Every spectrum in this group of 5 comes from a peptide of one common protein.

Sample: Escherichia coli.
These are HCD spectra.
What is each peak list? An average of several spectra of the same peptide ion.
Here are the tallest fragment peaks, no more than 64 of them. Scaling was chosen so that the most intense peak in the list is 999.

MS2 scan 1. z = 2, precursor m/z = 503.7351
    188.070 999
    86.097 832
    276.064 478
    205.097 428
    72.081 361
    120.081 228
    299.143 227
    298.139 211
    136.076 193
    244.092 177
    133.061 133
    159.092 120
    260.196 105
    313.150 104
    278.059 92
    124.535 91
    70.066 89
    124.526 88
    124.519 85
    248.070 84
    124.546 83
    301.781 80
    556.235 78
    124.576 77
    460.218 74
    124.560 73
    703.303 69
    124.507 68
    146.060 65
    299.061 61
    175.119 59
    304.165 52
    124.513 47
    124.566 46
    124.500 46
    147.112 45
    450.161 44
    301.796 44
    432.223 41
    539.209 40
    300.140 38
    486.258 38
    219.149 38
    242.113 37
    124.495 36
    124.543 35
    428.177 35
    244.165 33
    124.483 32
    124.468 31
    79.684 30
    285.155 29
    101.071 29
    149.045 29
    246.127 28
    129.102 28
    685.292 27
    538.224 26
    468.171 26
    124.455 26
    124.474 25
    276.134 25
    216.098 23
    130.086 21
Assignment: QDPSGAFVW (prob. 99%)
Annotation: 70.066 P immonium; 72.081 V immonium; 101.071 a1; 120.081 F immonium; 159.092 W immonium; 205.097 y1; 216.098 a2; 242.113 int PSG; 244.092 b2; 276.134 int GAF; 304.165 y2; 313.150 a3; 428.177 b4; 460.218 int PSGAF; 468.171 b5-17; 538.224 b6-18; 539.209 b6-17; 556.235 b6; 685.292 b7-18; 703.303 b7

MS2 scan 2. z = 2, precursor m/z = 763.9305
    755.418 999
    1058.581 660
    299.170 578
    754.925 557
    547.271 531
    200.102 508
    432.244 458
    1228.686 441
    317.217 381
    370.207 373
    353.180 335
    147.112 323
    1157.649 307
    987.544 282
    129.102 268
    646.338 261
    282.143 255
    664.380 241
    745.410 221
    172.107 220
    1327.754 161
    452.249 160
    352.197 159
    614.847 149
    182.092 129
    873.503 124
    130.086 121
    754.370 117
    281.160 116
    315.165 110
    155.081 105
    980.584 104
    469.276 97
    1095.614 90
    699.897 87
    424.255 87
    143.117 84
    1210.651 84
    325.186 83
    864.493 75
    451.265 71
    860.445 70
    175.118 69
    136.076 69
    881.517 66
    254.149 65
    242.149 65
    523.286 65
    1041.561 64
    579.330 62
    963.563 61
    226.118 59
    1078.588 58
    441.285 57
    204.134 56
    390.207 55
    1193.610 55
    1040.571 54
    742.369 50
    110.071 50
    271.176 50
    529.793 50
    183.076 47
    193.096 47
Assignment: QAVAVANKVVN(deam)DGIK (prob. 99%)
Annotation: 129.102 y1-18; 130.086 y1-17; 147.112 y1; 172.107 a2; 182.092 b2-18; 183.076 b2-17; 200.102 b2; 242.149 int AVA; 271.176 a3; 281.160 b3-18; 282.143 b3-17; 299.170 b3; 317.217 y3; 352.197 b4-18; 353.180 b4-17; 370.207 b4; 432.244 y4; 441.285 a5; 451.265 b5-18; 452.249 b5-17; 469.276 b5; 523.286 b6-17; 529.793 y10^2; 547.271 y5; 579.330 y11^2; 614.847 y12^2; 646.338 y6; 664.380 y13^2; 699.897 y14^2; 745.410 y7; 754.925 precursor-18^2; 755.418 precursor-17^2; 864.493 b9-17; 873.503 y8; 881.517 b9; 963.563 b10-17; 980.584 b10; 987.544 y9; 1040.571 y10-18; 1041.561 y10-17; 1058.581 y10; 1078.588 b11-17; 1095.614 b11; 1157.649 y11; 1193.610 b12-17; 1228.686 y12; 1327.754 y13

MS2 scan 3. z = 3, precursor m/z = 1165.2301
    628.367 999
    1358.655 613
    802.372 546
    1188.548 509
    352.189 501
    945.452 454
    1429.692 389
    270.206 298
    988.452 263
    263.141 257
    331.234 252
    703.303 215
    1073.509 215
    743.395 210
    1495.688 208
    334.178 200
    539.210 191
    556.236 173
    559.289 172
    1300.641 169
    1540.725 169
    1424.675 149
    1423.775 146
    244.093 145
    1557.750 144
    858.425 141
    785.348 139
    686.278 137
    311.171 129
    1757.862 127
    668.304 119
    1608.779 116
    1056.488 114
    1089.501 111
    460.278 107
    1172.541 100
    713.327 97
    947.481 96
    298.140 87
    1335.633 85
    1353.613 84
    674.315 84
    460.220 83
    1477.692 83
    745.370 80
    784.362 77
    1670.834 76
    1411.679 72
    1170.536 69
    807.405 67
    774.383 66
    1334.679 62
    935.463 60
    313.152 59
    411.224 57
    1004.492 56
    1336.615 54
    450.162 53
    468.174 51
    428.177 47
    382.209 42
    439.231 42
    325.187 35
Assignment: QDPSGAFVWTTYAALQSLQAGLN(deam)QSDDPAEIAK (prob. 99%)
Annotation: 244.093 b2; 298.140 int PAE; 313.152 a3; 331.234 y3; 411.224 int PAEI; 428.177 b4; 460.220 int PSGAF; 460.278 y4; 468.174 b5-17; 539.210 b6-17; 556.236 b6; 559.289 int PSGAFV; 628.367 y6; 686.278 b7-17; 703.303 b7; 743.395 y7; 774.383 a8; 784.362 b8-18; 785.348 b8-17; 802.372 b8; 858.425 y8; 945.452 y9; 988.452 b9; 1056.488 y10-17; 1073.509 y10; 1089.501 b10; 1170.536 y11-18; 1172.541 b11-18; 1188.548 y11; 1353.613 b12; 1358.655 y13; 1411.679 y14-18; 1429.692 y14; 1477.692 b14-18; 1495.688 b14; 1540.725 y15-17; 1557.750 y15; 1608.779 b15; 1670.834 y16; 1757.862 y17

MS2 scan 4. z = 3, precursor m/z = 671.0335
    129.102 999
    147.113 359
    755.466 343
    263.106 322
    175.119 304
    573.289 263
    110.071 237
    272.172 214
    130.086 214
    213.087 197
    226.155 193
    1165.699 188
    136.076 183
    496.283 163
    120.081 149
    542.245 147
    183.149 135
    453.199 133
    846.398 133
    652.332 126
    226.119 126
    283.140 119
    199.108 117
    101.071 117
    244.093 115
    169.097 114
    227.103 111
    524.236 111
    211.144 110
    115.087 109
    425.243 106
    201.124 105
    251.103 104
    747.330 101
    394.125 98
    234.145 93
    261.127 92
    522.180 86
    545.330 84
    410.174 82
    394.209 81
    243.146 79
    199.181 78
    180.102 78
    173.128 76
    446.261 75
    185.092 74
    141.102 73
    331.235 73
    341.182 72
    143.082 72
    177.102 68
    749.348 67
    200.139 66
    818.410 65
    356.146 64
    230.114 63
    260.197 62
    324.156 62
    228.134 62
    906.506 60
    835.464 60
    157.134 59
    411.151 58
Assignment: PKN(deam)YDQVPANKPIVDAIK (prob. 99%)
Annotation: 101.071 Q immonium; 129.102 y1-18; 130.086 y1-17; 136.076 Y immonium; 147.113 y1; 226.155 b2; 260.197 y2; 283.140 int PAN; 324.156 b3-17; 331.235 y3; 341.182 b3; 394.125 int N(deam)YD; 425.243 int PIVD; 446.261 y4; 496.283 int PIVDA; 522.180 int N(deam)YDQ; 545.330 y5; 747.330 b6; 755.466 y7; 818.410 a7; 846.398 b7; 1165.699 y11

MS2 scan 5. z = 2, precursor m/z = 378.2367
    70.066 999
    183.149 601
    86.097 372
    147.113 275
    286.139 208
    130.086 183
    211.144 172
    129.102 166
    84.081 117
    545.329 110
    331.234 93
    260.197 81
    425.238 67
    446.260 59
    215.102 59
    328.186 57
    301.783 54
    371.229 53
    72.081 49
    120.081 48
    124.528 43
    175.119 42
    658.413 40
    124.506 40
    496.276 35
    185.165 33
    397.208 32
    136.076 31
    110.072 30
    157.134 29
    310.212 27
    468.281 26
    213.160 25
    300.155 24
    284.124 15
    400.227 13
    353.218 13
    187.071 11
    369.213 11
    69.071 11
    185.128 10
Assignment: PIVDAIK (prob. 99%)
Annotation: 70.066 P immonium; 72.081 V immonium; 84.081 K-17 immonium; 86.097 L/I immonium; 129.102 y1-18; 130.086 y1-17; 147.113 y1; 157.134 int AI-28; 183.149 a2; 185.128 int AI; 185.165 int IV-28; 187.071 int DA; 211.144 b2; 213.160 int IV; 215.102 int VD; 260.197 y2; 286.139 int VDA; 300.155 int DAI; 310.212 b3; 328.186 int IVD; 331.234 y3; 425.238 b4; 446.260 y4; 468.281 a5; 496.276 b5; 545.329 y5; 658.413 y6

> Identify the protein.
Leu/Ile/Val-binding protein (livJ, P0AD96).

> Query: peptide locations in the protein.
QAVAVANKVVNDGIK (80-94), PKNYDQVPANKPIVDAIK (272-289), PIVDAIK (283-289), QDPSGAFVW (293-301), QDPSGAFVWTTYAALQSLQAGLNQSDDPAEIAK (293-325).

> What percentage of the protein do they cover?
Residue count: 66 covered of 367 total (18%).